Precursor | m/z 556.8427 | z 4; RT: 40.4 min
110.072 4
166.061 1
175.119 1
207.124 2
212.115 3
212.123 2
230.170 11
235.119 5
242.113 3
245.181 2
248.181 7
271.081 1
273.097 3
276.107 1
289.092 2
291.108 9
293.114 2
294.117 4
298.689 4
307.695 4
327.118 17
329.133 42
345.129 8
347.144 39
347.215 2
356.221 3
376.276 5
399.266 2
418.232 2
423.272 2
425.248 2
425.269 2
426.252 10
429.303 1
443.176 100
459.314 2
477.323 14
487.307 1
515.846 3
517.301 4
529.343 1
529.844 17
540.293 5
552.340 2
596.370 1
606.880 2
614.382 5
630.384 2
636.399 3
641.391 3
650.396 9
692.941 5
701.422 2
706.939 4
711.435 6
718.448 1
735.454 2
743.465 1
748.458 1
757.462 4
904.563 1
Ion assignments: y1 +K[+229.1629] at 376.276 | y2 +T at 477.323 | y3 +H at 614.382 | y3++ at 307.695 | y4 +P at 711.435 | y4++ at 356.221 | b2 +[+229.1629]-GM at 418.232 | b3 +V at 517.301 | b4 +L at 630.384 | b5 +A at 701.422 | b6++ +K[+229.1629] at 529.844 | b8++ +PG at 606.880 | b9++ +S at 650.396 | b10++ +I at 706.939 | b11++ +T at 757.462 | y2-H2O at 459.314 | y3-H2O at 596.370 | y3-H2O++ at 298.689 | y4-H2O++ at 347.215 | b9-H2O++ at 641.391 | b11-H2O++ at 748.458 | precursor-H2O++++ at 552.340 | internal PGS at 242.113 | immonium H at 110.072 | whole tag at 230.170
Assignment: [+229.1629]-GMVLAK[+229.1629]PGSITPHTK[+229.1629] (99%)
Mods: a TMT 6/10/11-plex tag on the N-terminus, a TMT 6/10/11-plex tag on K6 and a TMT 6/10/11-plex tag on K15
Molecular formula: C92[13C]12H177N22[15N]3O25S
Calculated monoisotopic mass: 2223.3382 Da
Intensity explained: 28%
Protein match: Elongation factor Tu (tuf, P33171)
Location: 300-314
Protein's organism: Synechococcus elongatus
Observed mass: 2223.342 Da
Order not fixed by the main ion series: G1-M2, P7-G8

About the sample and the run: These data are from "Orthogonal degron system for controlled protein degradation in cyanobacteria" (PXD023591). The sample analysed here came from Synechococcus elongatus PCC 7942 = FACHB-805. The peptides result from digestion with trypsin.